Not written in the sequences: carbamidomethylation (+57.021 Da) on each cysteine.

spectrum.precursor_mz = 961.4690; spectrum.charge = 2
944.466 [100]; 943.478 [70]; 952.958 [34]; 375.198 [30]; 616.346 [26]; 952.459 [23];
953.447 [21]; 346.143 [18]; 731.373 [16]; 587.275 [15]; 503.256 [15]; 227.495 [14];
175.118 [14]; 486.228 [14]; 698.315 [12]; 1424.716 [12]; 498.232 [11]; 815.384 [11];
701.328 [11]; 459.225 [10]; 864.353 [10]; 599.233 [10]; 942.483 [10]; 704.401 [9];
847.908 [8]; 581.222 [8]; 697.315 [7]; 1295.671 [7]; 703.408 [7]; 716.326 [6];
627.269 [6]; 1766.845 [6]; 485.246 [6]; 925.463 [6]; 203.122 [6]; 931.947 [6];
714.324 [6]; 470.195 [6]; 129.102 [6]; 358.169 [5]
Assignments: y1 (175.12) | b4 (498.23) | b5 (627.27) | y11 (943.48) | parent-H2O++ (952.46) | parent-NH3++ (952.96) | y15 (1295.67) | y16 (1424.72)
Shortlist:
1. RPEDESPPAAAATSGAAPAR (confidence 60%)
Measured neutral mass: 1920.923 Da

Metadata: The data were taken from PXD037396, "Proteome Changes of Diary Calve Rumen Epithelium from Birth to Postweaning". Sample species: Bos taurus. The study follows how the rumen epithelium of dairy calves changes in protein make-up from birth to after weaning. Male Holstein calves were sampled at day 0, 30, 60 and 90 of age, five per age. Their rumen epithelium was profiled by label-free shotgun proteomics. Sample conditions: strain: Holstein; material: rumen epithelium. Cleavage enzyme: trypsin. Instrument and fragmentation method: Q Exactive HF, HCD.